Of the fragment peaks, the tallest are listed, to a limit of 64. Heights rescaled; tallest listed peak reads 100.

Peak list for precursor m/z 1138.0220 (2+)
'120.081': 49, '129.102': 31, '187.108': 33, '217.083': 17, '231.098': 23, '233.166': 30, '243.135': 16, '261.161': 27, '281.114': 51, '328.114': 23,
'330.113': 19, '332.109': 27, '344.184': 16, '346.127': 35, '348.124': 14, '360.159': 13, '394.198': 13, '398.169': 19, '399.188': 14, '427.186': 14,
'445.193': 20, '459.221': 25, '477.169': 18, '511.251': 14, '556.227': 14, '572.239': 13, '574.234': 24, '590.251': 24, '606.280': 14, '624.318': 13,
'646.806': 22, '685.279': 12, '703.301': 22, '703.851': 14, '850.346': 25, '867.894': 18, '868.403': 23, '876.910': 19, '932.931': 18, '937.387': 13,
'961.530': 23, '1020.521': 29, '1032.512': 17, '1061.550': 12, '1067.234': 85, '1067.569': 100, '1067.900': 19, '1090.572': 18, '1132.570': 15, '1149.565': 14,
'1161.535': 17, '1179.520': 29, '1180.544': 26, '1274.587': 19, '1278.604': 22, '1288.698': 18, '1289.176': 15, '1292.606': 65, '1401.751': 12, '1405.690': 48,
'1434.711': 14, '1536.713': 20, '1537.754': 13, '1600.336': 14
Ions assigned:
* 281.114 = y2 +FD
* 394.198 = y3 +L
* 217.083 = b2 +ES
* 332.109 = b3 +D
* 445.193 = b4 +L
* 574.234 = b5 +E
* 850.346 = b7 +EF
* 937.387 = b8 +S
* 1179.520 = b10 +KN
* 1292.606 = b11 +I
* 646.806 = b11²⁺
* 1405.690 = b12 +L
* 1536.713 = b13 +M
* 876.910 = b15²⁺ +DT
* 606.280 = y5-H2O
* 427.186 = b4-H2O
* 556.227 = b5-H2O
* 685.279 = b6-H2O
* 1274.587 = b11-H2O
* 867.894 = b15-H2O²⁺
* 868.403 = b15-NH3²⁺
* 328.114 = internal DTE-H2O
* 330.113 = internal MDT-H2O
* 344.184 = internal TEL
* 346.127 = internal DTE
* 348.124 = internal MDT
* 360.159 = internal LMD
* 477.169 = internal MDTE
* 120.081 = imm F
Putative peptide: ESDLEEFSKNILMDTELFD
Estimated confidence: tentative
Lower-ranked matches: ESDLEEFSKNLLMDTELFD [tentative]
Observed mass: 2274.029 Da

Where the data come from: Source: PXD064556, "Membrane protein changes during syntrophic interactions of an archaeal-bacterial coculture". Organisms in this study: Nitratidesulfovibrio vulgaris str. Hildenborough and Methanococcus maripaludis S2. The sample: treatment: monoculture; material: whole cells; medium: CCMA medium, anaerobic, 37 °C; time: stationary phase. The digestion used trypsin. MS2 spectra: HCD, acquired on Orbitrap Exploris 480.